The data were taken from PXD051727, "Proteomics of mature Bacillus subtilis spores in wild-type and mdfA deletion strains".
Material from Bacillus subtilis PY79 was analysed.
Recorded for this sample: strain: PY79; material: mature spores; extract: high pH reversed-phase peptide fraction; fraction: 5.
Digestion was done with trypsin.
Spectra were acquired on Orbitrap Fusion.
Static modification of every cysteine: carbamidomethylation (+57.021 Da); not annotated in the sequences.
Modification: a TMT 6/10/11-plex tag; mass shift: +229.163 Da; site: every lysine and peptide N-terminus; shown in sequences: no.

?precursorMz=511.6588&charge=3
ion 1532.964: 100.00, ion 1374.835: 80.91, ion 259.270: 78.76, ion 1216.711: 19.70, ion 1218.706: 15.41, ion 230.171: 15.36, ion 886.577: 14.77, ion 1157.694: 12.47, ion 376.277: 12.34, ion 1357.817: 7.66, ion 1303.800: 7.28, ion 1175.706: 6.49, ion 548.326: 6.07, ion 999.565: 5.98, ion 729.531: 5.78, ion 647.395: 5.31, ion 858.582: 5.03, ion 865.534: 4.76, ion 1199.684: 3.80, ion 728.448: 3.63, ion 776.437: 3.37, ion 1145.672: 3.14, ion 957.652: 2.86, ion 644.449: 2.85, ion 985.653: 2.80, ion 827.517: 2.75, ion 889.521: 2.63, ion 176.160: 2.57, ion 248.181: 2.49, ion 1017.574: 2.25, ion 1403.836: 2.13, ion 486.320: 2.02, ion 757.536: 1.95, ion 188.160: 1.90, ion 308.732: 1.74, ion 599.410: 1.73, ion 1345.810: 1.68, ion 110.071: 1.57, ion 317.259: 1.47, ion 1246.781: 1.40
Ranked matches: {"GKIEVGDK": "confident, 99%"}
Modifications: only the fixed ones | Bonds covered: 6 of 7 | From protein: Uncharacterized protein YlbL (ylbL, O34470) | Location: 143-150
Assignments: 230.171 is whole tag | 376.277 is y1 | 548.326 is y3 | 644.449 is b2 | 647.395 is y4 | 757.536 is b3 | 776.437 is y5 | 858.582 is a4 | 886.577 is b4 | 889.521 is y6 | 957.652 is a5 | 985.653 is b5 | 1157.694 is b7 | 1246.781 is y7 | 1532.964 is precursor